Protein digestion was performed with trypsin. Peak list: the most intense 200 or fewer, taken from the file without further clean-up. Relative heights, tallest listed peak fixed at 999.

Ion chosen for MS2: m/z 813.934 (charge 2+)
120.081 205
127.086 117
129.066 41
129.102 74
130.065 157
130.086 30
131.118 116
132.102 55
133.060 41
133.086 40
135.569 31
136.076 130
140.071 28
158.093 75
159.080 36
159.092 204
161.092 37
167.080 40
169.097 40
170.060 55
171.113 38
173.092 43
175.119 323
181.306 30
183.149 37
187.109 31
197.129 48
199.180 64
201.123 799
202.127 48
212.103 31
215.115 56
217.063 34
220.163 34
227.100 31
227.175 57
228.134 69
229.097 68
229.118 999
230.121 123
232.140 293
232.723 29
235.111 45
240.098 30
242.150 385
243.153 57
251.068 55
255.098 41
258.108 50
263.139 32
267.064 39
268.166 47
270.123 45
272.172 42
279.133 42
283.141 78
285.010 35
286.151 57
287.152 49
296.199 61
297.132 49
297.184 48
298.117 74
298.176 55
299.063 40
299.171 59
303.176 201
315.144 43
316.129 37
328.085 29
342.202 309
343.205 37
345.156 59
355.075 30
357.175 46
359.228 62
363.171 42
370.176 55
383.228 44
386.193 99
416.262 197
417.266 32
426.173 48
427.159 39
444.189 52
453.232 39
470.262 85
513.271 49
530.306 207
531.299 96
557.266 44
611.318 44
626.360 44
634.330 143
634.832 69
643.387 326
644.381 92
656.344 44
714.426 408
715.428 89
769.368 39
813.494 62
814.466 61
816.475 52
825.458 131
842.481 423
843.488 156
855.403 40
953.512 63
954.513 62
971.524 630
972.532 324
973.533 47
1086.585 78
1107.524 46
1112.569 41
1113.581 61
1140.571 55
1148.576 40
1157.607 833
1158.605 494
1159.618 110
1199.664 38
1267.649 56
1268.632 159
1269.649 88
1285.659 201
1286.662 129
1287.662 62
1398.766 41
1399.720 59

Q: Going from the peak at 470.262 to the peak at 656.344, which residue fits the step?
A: Between the peaks lies a gap of 186.082, matching tryptophan (W), for which the residue mass is 186.079.

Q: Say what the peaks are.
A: 175.119 y1 +R; 232.140 y2 +G; 303.176 y3 +A; 416.262 y4 +L; 530.306 y5 +N; 643.387 y6 +L; 714.426 y7 +A; 842.481 y8 +Q; 971.524 y9 +E; 1157.607 y10 +W; 1285.659 y11 +Q; 1398.766 y12 +L; 229.118 b2 +DL; 342.202 b3 +L; 470.262 b4 +Q; 656.344 b5 +W; 158.093 y1-NH3; 215.115 y2-NH3; 286.151 y3-NH3; 513.271 y5-NH3; 626.360 y6-NH3; 825.458 y8-NH3; 953.512 y9-H2O; 1140.571 y10-NH3; 1267.649 y11-H2O; 1268.632 y11-NH3; 634.330 y11-H2O^2; 453.232 b4-NH3; 201.123 a2; 129.066 internal AG; 199.180 internal LL-CO; 227.175 internal LL; 228.134 internal LN; 240.098 internal EQ-H2O; 242.150 internal LQ; 258.108 internal EQ; 287.152 internal QW-CO; 298.117 internal WE-H2O; 299.171 internal ALN; 315.144 internal QW; 316.129 internal WE; 444.189 internal QWE; 159.092 Imm-W; 202.127 a2 isotope; 230.121 b2 isotope; 243.153 internal LQ isotope; 343.205 b3 isotope; 417.266 y4 isotope; 634.832 y11-H2O^2 isotope; 715.428 y7 isotope; 843.488 y8 isotope; 954.513 y9-H2O isotope; 972.532 y9 isotope; 973.533 y9 2nd isotope; 1158.605 y10 isotope; 1159.618 y10 2nd isotope; 1286.662 y11 isotope; 1287.662 y11 2nd isotope

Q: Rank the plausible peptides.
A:
#1 DLLQWEQALNLAGR (prob. 99%)

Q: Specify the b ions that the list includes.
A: b2, b3, b4 and b5.

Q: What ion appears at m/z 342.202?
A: m/z 342.202 is assigned as b3, that is, the first 3 residues (DLL), charge 1+.

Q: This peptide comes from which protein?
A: WD repeat-containing protein 19 (PTSG_12128, F2U6M0, Salpingoeca rosetta), residues 762 to 775.

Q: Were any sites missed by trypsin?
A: Missed sites: 0.